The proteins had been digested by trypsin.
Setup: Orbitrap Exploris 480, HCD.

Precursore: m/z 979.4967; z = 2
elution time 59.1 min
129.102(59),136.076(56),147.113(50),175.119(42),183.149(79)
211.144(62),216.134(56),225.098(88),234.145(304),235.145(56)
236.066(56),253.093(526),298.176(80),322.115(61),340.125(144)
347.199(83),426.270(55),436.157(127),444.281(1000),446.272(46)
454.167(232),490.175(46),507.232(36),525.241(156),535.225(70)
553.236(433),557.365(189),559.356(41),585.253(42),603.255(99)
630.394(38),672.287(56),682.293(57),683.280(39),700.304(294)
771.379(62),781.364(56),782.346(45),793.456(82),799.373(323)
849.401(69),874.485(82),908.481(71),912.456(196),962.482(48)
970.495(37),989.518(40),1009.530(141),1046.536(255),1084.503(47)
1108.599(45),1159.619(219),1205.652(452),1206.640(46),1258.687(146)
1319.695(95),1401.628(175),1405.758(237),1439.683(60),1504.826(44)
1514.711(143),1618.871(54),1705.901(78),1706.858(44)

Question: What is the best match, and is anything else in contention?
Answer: DHSNVFVIGDTTDIPISK (0.99)

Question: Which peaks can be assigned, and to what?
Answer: 129.102 is y1-H2O | 147.113 is y1 | 183.149 is int(IP-CO) | 211.144 is int(IP) | 216.134 is y2-H2O | 225.098 is a2 | 234.145 is y2 | 235.145 is y2+i | 253.093 is b2 | 298.176 is int(PIS) | 322.115 is b3-H2O | 340.125 is b3 | 426.270 is y4-H2O | 436.157 is b4-H2O | 444.281 is y4 | 454.167 is b4 | 525.241 is a5 | 535.225 is b5-H2O | 553.236 is b5 | 557.365 is y5 | 682.293 is b6-H2O | 683.280 is b6-NH3 | 700.304 is b6 | 771.379 is a7 | 781.364 is b7-H2O | 782.346 is b7-NH3 | 799.373 is b7 | 874.485 is y8 | 912.456 is b8 | 970.495 is precursor-H2O(2+) | 989.518 is y9 | 1046.536 is y10 | 1084.503 is b10 | 1159.619 is y11 | 1258.687 is y12 | 1401.628 is b13 | 1405.758 is y13 | 1504.826 is y14 | 1514.711 is b14 | 1618.871 is y15 | 1705.901 is y16

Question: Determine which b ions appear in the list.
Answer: b2, b3, b4, b5, b6, b7, b8, b10, b13 and b14.

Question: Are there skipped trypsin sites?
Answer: Missed cleavages: none.

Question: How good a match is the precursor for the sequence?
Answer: Using the theoretical m/z of 979.4969, one obtains an error of -0.2 ppm.